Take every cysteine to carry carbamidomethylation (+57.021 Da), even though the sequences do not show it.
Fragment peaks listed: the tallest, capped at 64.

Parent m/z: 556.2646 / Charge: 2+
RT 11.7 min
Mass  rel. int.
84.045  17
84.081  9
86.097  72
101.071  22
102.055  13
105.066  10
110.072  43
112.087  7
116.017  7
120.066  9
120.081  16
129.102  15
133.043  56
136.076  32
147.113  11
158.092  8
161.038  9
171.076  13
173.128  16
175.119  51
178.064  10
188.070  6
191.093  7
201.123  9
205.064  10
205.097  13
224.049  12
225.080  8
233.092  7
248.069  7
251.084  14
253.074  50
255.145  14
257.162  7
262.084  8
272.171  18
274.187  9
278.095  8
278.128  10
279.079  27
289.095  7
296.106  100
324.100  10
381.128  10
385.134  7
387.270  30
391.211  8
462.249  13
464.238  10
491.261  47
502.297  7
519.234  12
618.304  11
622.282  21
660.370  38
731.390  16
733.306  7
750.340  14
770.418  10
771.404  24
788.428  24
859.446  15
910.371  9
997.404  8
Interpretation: CYQGTDIVR (near certain, 99%)
Modifications: only the fixed ones
Formula: C46H74N14O16S
Mass error: +1.7 ppm
Share of listed intensity explained: 46%
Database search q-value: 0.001
Protein match: ADAMTS-like protein 2 (ADAMTSL2, Q86TH1)
Organism: Homo sapiens
Precursor neutral mass: 1110.515 Da
Order not shown by the fragments: C1-Y2, G4-T5
Fragment ions:
- y1+, 175.119
- y2+, 274.187
- y3+, 387.270
- y4+, 502.297
- y6+, 660.370
- y7+, 788.428
- b2+, 324.100
- y1-NH3+, 158.092
- y2-NH3+, 257.162
- y7-H2O+, 770.418
- y7-NH3+, 771.404
- a1+, 133.043
- a2+, 296.106
- imm(Q-NH3), 84.045
- imm(L/I), 86.097
- imm(Q), 101.071
- imm(R-NH3), 112.087
- imm(Y), 136.076

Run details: Sample: Homo sapiens. The enzyme used for digestion was trypsin. Data were collected with HCD fragmentation on Q Exactive.